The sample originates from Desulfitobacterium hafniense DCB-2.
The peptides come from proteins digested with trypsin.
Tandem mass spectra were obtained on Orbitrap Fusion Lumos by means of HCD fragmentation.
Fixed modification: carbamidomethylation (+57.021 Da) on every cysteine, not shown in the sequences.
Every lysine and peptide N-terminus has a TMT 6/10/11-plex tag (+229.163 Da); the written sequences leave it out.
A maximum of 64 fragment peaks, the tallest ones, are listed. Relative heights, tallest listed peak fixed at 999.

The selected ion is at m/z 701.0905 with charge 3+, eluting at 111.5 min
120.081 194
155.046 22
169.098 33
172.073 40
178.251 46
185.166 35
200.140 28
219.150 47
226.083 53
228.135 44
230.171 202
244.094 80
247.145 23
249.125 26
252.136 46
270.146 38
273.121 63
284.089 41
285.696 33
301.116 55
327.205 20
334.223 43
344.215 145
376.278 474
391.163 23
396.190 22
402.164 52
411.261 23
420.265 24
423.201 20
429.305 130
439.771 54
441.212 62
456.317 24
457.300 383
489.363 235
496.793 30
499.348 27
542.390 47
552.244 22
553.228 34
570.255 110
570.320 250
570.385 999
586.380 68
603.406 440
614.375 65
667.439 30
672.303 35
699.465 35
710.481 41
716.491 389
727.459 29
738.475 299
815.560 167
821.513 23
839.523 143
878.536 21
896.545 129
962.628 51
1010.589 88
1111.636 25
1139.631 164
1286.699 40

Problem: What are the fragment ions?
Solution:
  570.385 b3
  376.278 y1
  603.406 y3
  716.491 y4
  457.300 b2
  738.475 b5
  489.363 y2
  230.171 whole tag
  120.081 immonium F
  815.560 y5
  1139.631 b9
  344.215 b1
  839.523 b6
  429.305 a2
  896.545 b7
  570.255 int PATGNE
  1010.589 b8
  244.094 int NE
  586.380 y3-NH3
  273.121 int TGN
  441.212 int PATGN
  301.116 int GNE
  226.083 int NE-H2O
  402.164 int TGNE
  962.628 y6
  542.390 a3
  219.150 int FV-CO
  252.136 int PAT-H2O
  228.135 int IN
  710.481 a5
  172.073 int GN
  1286.699 b10
  270.146 int PAT
  699.465 y4-NH3
  169.098 int PA
  667.439 b4
  200.140 int IN-CO
  1111.636 a9
  247.145 int FV
  821.513 b6-H2O
  391.163 int NEF
  878.536 b7-H2O
  327.205 int VIN

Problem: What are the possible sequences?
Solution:
  NILPATGNEFVINIK (prob. 99%)

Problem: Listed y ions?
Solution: y1, y2, y3, y4, y5 and y6.

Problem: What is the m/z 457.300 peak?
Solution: The signal at m/z 457.300 corresponds to b2, namely the first 2 residues (NI), charge 1+.

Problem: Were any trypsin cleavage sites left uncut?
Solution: No, none.